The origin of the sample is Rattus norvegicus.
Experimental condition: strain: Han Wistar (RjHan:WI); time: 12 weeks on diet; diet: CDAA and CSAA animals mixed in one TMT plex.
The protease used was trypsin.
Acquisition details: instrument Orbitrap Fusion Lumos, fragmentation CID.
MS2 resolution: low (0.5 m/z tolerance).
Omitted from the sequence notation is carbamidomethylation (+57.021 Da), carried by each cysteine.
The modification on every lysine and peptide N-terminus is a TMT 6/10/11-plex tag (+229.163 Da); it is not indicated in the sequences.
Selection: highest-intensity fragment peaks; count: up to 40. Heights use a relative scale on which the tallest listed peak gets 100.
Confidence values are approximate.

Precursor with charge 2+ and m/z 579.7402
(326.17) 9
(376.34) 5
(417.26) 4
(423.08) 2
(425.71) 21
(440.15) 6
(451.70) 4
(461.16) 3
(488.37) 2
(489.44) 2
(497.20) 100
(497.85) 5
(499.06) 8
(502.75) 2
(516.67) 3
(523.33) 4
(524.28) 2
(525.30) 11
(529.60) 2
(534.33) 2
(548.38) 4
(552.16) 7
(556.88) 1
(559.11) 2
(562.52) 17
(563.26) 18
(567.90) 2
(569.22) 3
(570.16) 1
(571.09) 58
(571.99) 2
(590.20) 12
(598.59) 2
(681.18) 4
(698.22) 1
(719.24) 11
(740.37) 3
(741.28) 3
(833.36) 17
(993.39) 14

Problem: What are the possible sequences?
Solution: CAEENCF
Chance of being right: 99%

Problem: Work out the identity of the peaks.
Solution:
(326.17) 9 y2
(376.34) 5 ?
(417.26) 4 ?
(423.08) 2 ?
(425.71) 21 ?
(440.15) 6 y3
(451.70) 4 ?
(461.16) 3 b2
(488.37) 2 ?
(489.44) 2 ?
(497.20) 100 ?
(497.85) 5 ?
(499.06) 8 ?
(502.75) 2 ?
(516.67) 3 ?
(523.33) 4 ?
(524.28) 2 ?
(525.30) 11 ?
(529.60) 2 ?
(534.33) 2 ?
(548.38) 4 ?
(552.16) 7 y4-NH3
(556.88) 1 ?
(559.11) 2 ?
(562.52) 17 ?
(563.26) 18 ?
(567.90) 2 ?
(569.22) 3 y4
(570.16) 1 ?
(571.09) 58 prec-H2O(2+)
(571.99) 2 ?
(590.20) 12 b3
(598.59) 2 ?
(681.18) 4 y5-NH3
(698.22) 1 ?
(719.24) 11 b4
(740.37) 3 ?
(741.28) 3 ?
(833.36) 17 b5
(993.39) 14 b6

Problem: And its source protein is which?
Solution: Complement C3 (C3, P01026), residues 1513 to 1519 (other genes whose proteins hold it: 1).

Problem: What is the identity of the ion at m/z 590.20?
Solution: m/z 590.20 = b3; the first 3 residues (CAE), charge 1+.

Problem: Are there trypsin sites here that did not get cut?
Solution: No site was missed.